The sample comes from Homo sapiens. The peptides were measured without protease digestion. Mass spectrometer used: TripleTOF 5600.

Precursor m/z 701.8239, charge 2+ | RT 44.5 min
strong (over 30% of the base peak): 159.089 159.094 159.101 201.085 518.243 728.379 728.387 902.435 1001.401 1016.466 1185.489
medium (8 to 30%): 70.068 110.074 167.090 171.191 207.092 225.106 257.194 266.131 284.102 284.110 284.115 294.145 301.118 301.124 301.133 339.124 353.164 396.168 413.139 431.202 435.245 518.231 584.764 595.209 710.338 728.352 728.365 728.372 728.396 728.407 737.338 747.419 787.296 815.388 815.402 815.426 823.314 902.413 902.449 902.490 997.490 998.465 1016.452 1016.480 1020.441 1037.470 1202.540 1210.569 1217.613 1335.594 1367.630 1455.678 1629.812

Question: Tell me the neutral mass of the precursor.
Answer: 1401.633 Da, where the mass equals 2 times (m/z − 1.00728).

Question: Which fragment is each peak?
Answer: 294.15 = y2 +QF | 431.20 = y3 +H | 518.23 = y4 +S | 728.37 = y6 +PI | 815.40 = y7 +S | 902.44 = y8 +S | 1016.48 = y9 +N | 1202.54 = y10 +W | 201.09 = b2 +AE | 998.47 = y9-H2O | 110.07 = imm. H | 159.09 = imm. W

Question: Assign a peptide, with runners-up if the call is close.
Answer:
* AEWNSSPISHQF, firm

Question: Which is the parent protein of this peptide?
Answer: Protein furry homolog-like (FRYL, O94915), residues 769 to 780.

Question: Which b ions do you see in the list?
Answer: b2.

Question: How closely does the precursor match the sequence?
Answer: Compared with the calculated m/z (701.8229), the error amounts to +1.4 ppm.

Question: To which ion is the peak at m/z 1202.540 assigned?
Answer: The peak at m/z 1202.540 is assigned to y10, which represents the last 10 residues (WNSSPISHQF), charge 1+.